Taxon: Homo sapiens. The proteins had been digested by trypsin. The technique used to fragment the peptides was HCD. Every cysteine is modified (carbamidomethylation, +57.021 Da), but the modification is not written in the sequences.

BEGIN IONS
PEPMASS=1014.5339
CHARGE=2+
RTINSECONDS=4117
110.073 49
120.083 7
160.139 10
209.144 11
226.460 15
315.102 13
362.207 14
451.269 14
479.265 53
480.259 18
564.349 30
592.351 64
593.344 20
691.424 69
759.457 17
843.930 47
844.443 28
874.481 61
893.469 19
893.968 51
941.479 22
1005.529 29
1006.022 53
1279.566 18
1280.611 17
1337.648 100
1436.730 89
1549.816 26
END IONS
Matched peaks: 110.073 -> Imm-H; 120.083 -> Imm-F; 362.207 -> y3; 451.269 -> a4; 479.265 -> b4; 592.351 -> b5; 691.424 -> b6; 759.457 -> y6; 843.930 -> y15(2+); 874.481 -> y7; 893.469 -> y16(2+); 941.479 -> b17(2+); 1005.529 -> p-H2O(2+); 1006.022 -> p-NH3(2+); 1280.611 -> y11; 1337.648 -> y12; 1436.730 -> y13; 1549.816 -> y14
Potential peptides:
  LEVHLVGGFSDDRQLSQK (99%)
Modifications: none | Error: +4.8 ppm | Explained intensity: 78% | Species: Homo sapiens | Residues whose order the peaks leave open: L1-E2, G8-D11, R13-L15, S16-Q17